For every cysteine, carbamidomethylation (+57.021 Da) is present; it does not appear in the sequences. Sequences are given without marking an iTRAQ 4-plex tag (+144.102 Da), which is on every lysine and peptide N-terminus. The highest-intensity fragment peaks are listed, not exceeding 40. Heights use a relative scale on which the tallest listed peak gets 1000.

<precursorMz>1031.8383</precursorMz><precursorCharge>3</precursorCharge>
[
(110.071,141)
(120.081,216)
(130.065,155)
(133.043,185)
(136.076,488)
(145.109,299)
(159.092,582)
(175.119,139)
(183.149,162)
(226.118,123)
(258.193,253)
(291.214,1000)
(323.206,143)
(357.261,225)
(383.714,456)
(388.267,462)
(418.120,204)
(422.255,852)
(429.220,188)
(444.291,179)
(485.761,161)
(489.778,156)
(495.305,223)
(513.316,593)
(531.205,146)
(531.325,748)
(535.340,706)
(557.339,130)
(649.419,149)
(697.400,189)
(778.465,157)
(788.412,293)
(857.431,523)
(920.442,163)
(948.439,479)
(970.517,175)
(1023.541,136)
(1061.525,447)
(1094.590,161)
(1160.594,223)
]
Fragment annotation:
m/z 291.214: y1
m/z 422.255: y2
m/z 535.340: y3
m/z 258.193: b1
m/z 357.261: b2
m/z 444.291: b3
m/z 531.325: b4
m/z 788.412: b6
m/z 948.439: b7
m/z 1061.525: b8
m/z 1160.594: b9
m/z 513.316: b4-18
m/z 920.442: a7
m/z 418.120: int. PCC
m/z 531.205: int. PCCI
m/z 133.043: immonium C(cam)
m/z 136.076: immonium Y
m/z 159.092: immonium W
m/z 145.109: tag ion
First choice: LVSSPCCIVTSTYGWTAN(deam)MERIMK
Conf.: less likely, 30%
Not ruled out: something else [more likely than not, 70%]

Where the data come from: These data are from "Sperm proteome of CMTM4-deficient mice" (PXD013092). organism=Mus musculus. Experimental condition: material: sperm; itraq mix: Cmtm4 knockout and wild type. Digestion enzyme: trypsin. The peptides were measured on Q Exactive.